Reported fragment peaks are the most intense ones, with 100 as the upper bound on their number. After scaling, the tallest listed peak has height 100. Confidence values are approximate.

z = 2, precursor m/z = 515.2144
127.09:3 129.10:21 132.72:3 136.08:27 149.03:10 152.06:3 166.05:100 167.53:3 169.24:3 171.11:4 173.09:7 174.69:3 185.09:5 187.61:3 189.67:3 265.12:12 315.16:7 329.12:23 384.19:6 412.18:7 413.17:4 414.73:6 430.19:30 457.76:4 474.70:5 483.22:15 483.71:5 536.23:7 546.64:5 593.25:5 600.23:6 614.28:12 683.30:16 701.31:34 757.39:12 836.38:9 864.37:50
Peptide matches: {"KADDPSSYM[Oxidation]": "99%"}
PTMs: oxidation on M9 | Elemental formula: C42H64N10O18S | Calculated mass: 1028.4121 Da | Mass error: +2.1 ppm | Explained intensity: 76% | Organism: Homo sapiens | Measured neutral mass: 1028.414 Da
Matched peaks:
- y1, 166.05
- y2, 329.12
- y5, 600.23
- b3, 315.16
- b4, 430.19
- b6, 614.28
- b7, 701.31
- b8, 864.37
- y2-CH4SO, 265.12
- y5-CH4SO, 536.23
- b4-H2O, 412.18
- b4-NH3, 413.17
- b7-H2O, 683.30
- a8, 836.38
- precursor-CH4SO²⁺, 483.22
- int. PS, 185.09
- immonium Y, 136.08

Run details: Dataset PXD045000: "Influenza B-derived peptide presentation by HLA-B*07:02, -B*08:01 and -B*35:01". Sample organism: Homo sapiens. The peptides went into the measurement without being digested by a protease. Data were collected on Q Exactive.